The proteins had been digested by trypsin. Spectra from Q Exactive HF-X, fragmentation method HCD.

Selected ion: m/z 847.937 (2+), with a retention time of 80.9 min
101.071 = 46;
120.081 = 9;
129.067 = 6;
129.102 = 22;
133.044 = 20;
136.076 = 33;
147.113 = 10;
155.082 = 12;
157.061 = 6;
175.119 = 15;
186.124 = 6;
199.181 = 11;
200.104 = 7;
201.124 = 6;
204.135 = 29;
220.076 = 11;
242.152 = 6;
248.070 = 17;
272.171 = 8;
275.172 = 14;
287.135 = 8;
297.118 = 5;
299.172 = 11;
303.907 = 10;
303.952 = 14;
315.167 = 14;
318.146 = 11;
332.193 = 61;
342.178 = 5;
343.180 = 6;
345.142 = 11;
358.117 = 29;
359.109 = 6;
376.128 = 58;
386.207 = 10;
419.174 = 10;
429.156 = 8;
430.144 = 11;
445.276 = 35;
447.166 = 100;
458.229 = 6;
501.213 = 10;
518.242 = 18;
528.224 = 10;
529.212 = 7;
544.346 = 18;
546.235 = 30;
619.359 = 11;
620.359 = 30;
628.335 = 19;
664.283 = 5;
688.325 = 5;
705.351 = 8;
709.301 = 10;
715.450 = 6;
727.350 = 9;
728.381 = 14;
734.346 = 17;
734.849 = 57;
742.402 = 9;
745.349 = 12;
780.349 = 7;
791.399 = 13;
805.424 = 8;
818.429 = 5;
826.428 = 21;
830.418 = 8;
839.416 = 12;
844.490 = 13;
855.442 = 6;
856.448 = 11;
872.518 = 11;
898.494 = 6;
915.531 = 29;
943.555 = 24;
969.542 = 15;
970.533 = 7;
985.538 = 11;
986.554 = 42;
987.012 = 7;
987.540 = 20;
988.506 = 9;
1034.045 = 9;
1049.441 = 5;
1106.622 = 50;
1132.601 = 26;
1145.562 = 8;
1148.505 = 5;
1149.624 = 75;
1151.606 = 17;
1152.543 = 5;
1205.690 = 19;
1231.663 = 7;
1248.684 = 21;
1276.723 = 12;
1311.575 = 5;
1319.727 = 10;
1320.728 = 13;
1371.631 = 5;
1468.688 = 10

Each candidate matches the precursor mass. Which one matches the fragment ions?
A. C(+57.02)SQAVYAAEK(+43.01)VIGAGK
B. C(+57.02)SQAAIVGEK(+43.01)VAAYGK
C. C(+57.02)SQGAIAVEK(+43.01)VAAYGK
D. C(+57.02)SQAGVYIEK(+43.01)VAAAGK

Pick A, C(+57.02)SQAVYAAEK(+43.01)VIGAGK.

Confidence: fairly high
Annotated peaks: 101.071 is immonium Q; 129.067 is int. GA; 129.102 is y1-H2O; 133.044 is a1; 136.076 is immonium Y; 147.113 is y1; 186.124 is y2-H2O; 200.104 is int. QA; 204.135 is y2; 220.076 is a2; 242.152 is int. IGA; 248.070 is b2; 275.172 is y3; 287.135 is int. SQA; 299.172 is int. QAV; 315.167 is y4-NH3; 332.193 is y4; 358.117 is b3-H2O; 359.109 is b3-NH3; 376.128 is b3; 419.174 is a4; 429.156 is b4-H2O; 430.144 is b4-NH3; 445.276 is y5; 447.166 is b4; 518.242 is a5; 528.224 is b5-H2O; 529.212 is b5-NH3; 544.346 is y6; 546.235 is b5; 709.301 is b6; 715.450 is y7; 780.349 is b7; 839.416 is precursor-NH3++; 844.490 is y8; 898.494 is y9-NH3; 915.531 is y9; 969.542 is y10-NH3; 986.554 is y10; 1132.601 is y11-NH3; 1149.624 is y11; 1231.663 is y12-NH3; 1248.684 is y12; 1319.727 is y13; 1320.728 is y13 13C